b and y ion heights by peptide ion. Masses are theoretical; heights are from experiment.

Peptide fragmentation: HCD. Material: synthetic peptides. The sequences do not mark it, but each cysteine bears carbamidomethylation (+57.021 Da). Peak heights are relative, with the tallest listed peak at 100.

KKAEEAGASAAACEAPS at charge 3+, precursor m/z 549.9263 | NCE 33
129.102|2 [b2++]
203.103|100 [y2]
274.140|4 [y3]
436.727|2 [b9++]
472.246|5 [b10++]
507.764|10 [b11++]
543.283|9 [b12++]
586.320|2 [b5]
623.298|6 [b13++]
657.357|3 [b6]
687.820|9 [b14++]
714.378|2 [b7]
723.338|5 [b15++]
785.415|4 [b8]
872.447|2 [b9]
943.484|3 [b10]
1014.521|4 [b11]
1085.559|6 [b12]

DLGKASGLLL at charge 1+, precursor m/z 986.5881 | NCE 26
229.118|3 [b2]
286.140|1 [b3]
414.235|11 [b4]
485.272|33 [b5]
572.304|21 [b6]
573.361|5 [y6]
629.325|11 [b7]
701.456|8 [y7]
742.409|68 [b8]
758.477|15 [y8]
855.493|100 [b9]
871.561|14 [y9]

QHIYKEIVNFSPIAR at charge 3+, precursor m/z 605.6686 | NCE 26
175.119|8 [y1]
228.650|12 [y4++]
246.156|2 [y2]
266.125|12 [b2]
272.166|6 [y5++]
345.700|2 [y6++]
359.240|2 [y3]
379.209|9 [b3]
402.722|5 [y7++]
456.293|100 [y4]
456.751|2 [b7++]
506.285|5 [b8++]
542.272|5 [b4]
543.325|92 [y5]
637.367|14 [y11++]
680.356|2 [b11++]
690.393|67 [y6]
718.898|27 [y12++]
775.440|39 [y13++]
799.410|3 [b6]
804.436|95 [y7]
903.505|23 [y8]
912.494|5 [b7]
1016.589|6 [y9]
1145.631|5 [y10]

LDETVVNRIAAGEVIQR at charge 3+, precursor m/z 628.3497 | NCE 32
175.119|10 [y1]
229.118|46 [b2]
303.178|4 [y2]
358.161|12 [b3]
416.262|9 [y3]
459.209|7 [b4]
464.248|5 [b8++]
515.330|12 [y4]
556.830|6 [y10++]
558.277|3 [b5]
613.852|28 [y11++]
644.373|5 [y5]
663.386|100 [y12++]
701.394|20 [y6]
712.920|66 [y13++]
763.444|78 [y14++]
772.431|24 [y7]
827.965|84 [y15++]
843.468|19 [y8]
885.479|73 [y16++]
927.489|5 [b8]
956.552|6 [y9]
1111.611|2 [b10]

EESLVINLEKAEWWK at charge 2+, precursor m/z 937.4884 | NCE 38
147.113|28 [y1]
259.092|66 [b2]
333.192|61 [y2]
346.124|100 [b3]
459.209|36 [b4]
519.271|41 [y3]
558.277|18 [b5]
602.311|5 [y9++]
648.314|28 [y4]
658.854|5 [y10++]
671.361|3 [b6]
708.388|3 [y11++]
719.351|43 [y5]
785.404|3 [b7]
847.446|30 [y6]
898.488|5 [b8]
976.489|23 [y7]
1089.573|18 [y8]
1203.616|31 [y9]
1226.663|3 [b11]
1316.700|34 [y10]
1355.705|7 [b12]
1415.768|13 [y11]
1528.852|2 [y12]

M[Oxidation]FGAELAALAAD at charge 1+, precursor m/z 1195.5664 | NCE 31
295.111|43 [b2]
352.133|49 [b3]
423.170|54 [b4]
552.212|73 [b5]
665.296|46 [b6]
736.333|77 [b7]
807.371|100 [b8]
920.455|40 [b9]
991.492|21 [b10]

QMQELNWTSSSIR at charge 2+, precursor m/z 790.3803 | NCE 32
175.119|19 [y1]
260.106|22 [b2]
288.203|5 [y2]
375.235|9 [y3]
388.165|12 [b3]
462.267|13 [y4]
517.208|7 [b4]
532.280|1 [y9++]
549.299|38 [y5]
630.292|3 [b5]
650.347|66 [y6]
744.334|1 [b6]
836.426|57 [y7]
950.469|100 [y8]
1063.553|52 [y9]
1192.596|44 [y10]
1320.654|44 [y11]
1451.695|4 [y12]

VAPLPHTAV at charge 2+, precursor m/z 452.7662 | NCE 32
118.086|20 [y1]
171.113|27 [b2]
189.123|6 [y2]
268.166|2 [b3]
290.171|3 [y3]
358.708|8 [b7++]
367.713|40 [y7++]
403.232|5 [y8++]
427.230|14 [y4]
524.283|100 [y5]
637.367|12 [y6]
716.409|6 [b7]
734.420|29 [y7]
787.446|2 [b8]
805.457|4 [y8]

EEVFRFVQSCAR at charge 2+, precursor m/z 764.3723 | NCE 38
175.119|60 [y1]
246.156|13 [y2]
259.092|100 [b2]
358.161|23 [b3]
406.187|8 [y3]
493.219|23 [y4]
505.229|1 [b4]
512.261|5 [y8++]
585.795|7 [y9++]
621.277|41 [y5]
635.330|55 [y10++]
661.330|22 [b5]
699.851|29 [y11++]
720.346|44 [y6]
808.399|11 [b6]
867.414|80 [y7]
907.467|17 [b7]
1035.526|16 [b8]
1122.558|9 [b9]
1282.589|7 [b10]
1353.626|4 [b11]

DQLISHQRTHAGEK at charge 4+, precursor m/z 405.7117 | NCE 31
147.113|11 [y1]
202.611|1 [y4++]
244.093|22 [b2]
276.155|2 [y2]
333.177|10 [y3]
355.185|15 [y9+++]
357.177|2 [b3]
384.195|51 [y10+++]
399.714|4 [y7++]
404.214|11 [y4]
421.890|38 [y11+++]
459.585|13 [y12+++]
463.744|19 [y8++]
532.273|24 [y9++]
541.273|3 [y5]
575.789|100 [y10++]
632.331|22 [y11++]
642.321|2 [y6]
798.422|2 [y7]
926.480|3 [y8]

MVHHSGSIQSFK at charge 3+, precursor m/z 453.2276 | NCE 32
147.113|78 [y1]
231.116|18 [b2]
253.121|7 [b4++]
294.181|45 [y2]
296.637|8 [b5++]
311.682|5 [y5++]
325.147|10 [b6++]
368.175|40 [b3]
368.663|18 [b7++]
381.213|72 [y3]
425.205|8 [b8++]
489.235|15 [b9++]
495.754|78 [y9++]
505.234|18 [b4]
509.272|74 [y4]
532.751|6 [b10++]
564.283|100 [y10++]
592.266|11 [b5]
606.285|2 [b11++]
613.817|42 [y11++]
622.356|25 [y5]
649.287|7 [b6]
709.388|24 [y6]
736.320|32 [b7]
766.409|62 [y7]
849.404|10 [b8]
853.441|96 [y8]
977.462|3 [b9]
990.500|75 [y9]
1064.494|2 [b10]

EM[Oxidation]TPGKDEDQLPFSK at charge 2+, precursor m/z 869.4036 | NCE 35
147.113|10 [y1]
234.145|51 [y2]
277.085|23 [b2]
378.133|8 [b3]
381.213|16 [y3]
478.266|100 [y4]
591.350|10 [y5]
603.804|3 [y10++]
632.314|4 [y11++]
680.841|27 [y12++]
719.409|8 [y6]
731.365|7 [y13++]
834.436|5 [y7]
963.478|6 [y8]
1019.399|3 [b9]
1078.505|11 [y9]
1147.457|3 [b10]
1206.600|3 [y10]
1260.541|3 [b11]
1263.622|7 [y11]
1360.674|19 [y12]
1461.722|3 [y13]

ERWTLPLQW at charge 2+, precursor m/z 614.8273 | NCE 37
205.097|30 [y1]
286.151|12 [b2]
333.156|11 [y2]
343.685|1 [b5++]
392.211|5 [b6++]
446.240|1 [y3]
472.230|4 [b3]
543.293|5 [y4]
573.278|28 [b4]
686.362|100 [b5]
783.415|8 [b6]
896.499|40 [b7]
1024.557|23 [b8]

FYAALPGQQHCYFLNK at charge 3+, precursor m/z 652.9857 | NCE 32
147.113|9 [y1]
261.156|27 [y2]
311.139|36 [b2]
374.240|9 [y3]
382.176|22 [b3]
453.213|6 [b4]
521.308|7 [y4]
619.293|2 [y9++]
647.803|9 [y10++]
684.372|4 [y5]
696.330|100 [y11++]
752.872|12 [y12++]
788.390|3 [y13++]
823.909|8 [y14++]
844.402|7 [y6]
981.461|7 [y7]
1109.520|3 [y8]
1273.578|2 [b11]
1294.600|3 [y10]
1391.652|15 [y11]